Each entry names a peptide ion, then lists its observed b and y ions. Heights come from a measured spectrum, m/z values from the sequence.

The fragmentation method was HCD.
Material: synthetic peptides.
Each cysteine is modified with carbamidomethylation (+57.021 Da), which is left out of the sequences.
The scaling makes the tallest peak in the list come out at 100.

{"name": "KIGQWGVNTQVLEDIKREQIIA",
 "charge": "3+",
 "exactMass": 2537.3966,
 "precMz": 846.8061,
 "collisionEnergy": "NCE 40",
 "mz": [203.139, 242.186, 299.208, 335.687, 365.216, 427.266, 442.243, 492.767, 613.346, 670.367, 729.425, 769.436, 857.520, 883.478, 885.491, 970.604, 984.526, 1056.576, 1085.631, 1112.585, 1211.653, 1214.674, 1324.737, 1327.758, 1426.826],
 "intensity": [43, 35, 22, 9, 26, 26, 13, 74, 39, 57, 39, 100, 52, 87, 9, 74, 65, 9, 61, 57, 17, 65, 9, 48, 17],
 "annotation": ["y2", "b2", "b3", "b6^2+", "y6^2+", "b4", "b8^2+", "b9^2+", "b5", "b6", "y6", "b7", "y7", "b8", "y15^2+", "y8", "b9", "y18^2+", "y9", "b10", "b11", "y10", "b12", "y11", "y12"]}

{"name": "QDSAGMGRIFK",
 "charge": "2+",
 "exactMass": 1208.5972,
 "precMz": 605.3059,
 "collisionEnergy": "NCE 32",
 "mz": [147.113, 244.093, 294.181, 331.125, 376.218, 404.729, 407.265, 440.247, 458.719, 483.763, 532.253, 541.277, 563.366, 620.388, 751.428, 803.346, 808.450, 879.487, 916.431, 966.519, 1063.499, 1081.546],
 "intensity": [38, 36, 23, 14, 4, 16, 5, 12, 2, 39, 32, 10, 3, 53, 26, 5, 100, 35, 6, 71, 11, 23],
 "annotation": ["y1", "b2", "y2", "b3", "y6^2+", "y7^2+", "y3", "y8^2+", "b9^2+", "y9^2+", "b10^2+", "y10^2+", "y4", "y5", "y6", "b8", "y7", "y8", "b9", "y9", "b10", "y10"]}

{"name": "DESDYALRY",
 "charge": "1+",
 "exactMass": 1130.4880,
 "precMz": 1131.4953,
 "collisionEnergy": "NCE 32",
 "mz": [245.077, 332.109, 338.182, 447.136, 451.266, 522.303, 610.199, 681.236, 685.367, 794.320, 800.394, 887.426, 950.421, 1016.468],
 "intensity": [15, 6, 7, 23, 4, 30, 11, 15, 100, 3, 3, 21, 11, 42],
 "annotation": ["b2", "b3", "y2", "b4", "y3", "y4", "b5", "b6", "y5", "b7", "y6", "y7", "b8", "y8"]}

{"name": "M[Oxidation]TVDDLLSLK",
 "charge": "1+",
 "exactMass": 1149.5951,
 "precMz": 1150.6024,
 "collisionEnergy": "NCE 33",
 "mz": [147.113, 249.090, 260.197, 347.229, 348.159, 460.313, 463.186, 573.397, 578.213, 688.424, 691.297, 803.451, 804.381, 902.519, 1003.567],
 "intensity": [17, 40, 17, 97, 19, 100, 20, 63, 70, 58, 50, 45, 19, 26, 17],
 "annotation": ["y1", "b2", "y2", "y3", "b3", "y4", "b4", "y5", "b5", "y6", "b6", "y7", "b7", "y8", "y9"]}

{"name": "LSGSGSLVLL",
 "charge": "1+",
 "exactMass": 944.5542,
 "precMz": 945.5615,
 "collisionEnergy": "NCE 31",
 "mz": [201.123, 245.186, 258.145, 344.254, 345.177, 402.198, 489.230, 602.314, 701.383, 814.467],
 "intensity": [21, 17, 21, 3, 25, 32, 84, 79, 100, 19],
 "annotation": ["b2", "y2", "b3", "y3", "b4", "b5", "b6", "b7", "b8", "b9"]}

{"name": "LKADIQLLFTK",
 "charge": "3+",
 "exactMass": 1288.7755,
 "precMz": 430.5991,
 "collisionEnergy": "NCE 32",
 "mz": [147.113, 214.629, 242.186, 248.160, 254.660, 271.171, 311.202, 313.223, 335.200, 395.229, 428.250, 508.313, 541.334, 588.853, 621.397, 669.393, 749.456, 782.477],
 "intensity": [37, 19, 17, 91, 4, 3, 1, 5, 6, 100, 69, 68, 29, 1, 60, 23, 5, 9],
 "annotation": ["y1", "b4^2+", "b2", "y2", "y4^2+", "b5^2+", "y5^2+", "b3", "b6^2+", "y3", "b4", "y4", "b5", "y10^2+", "y5", "b6", "y6", "b7"]}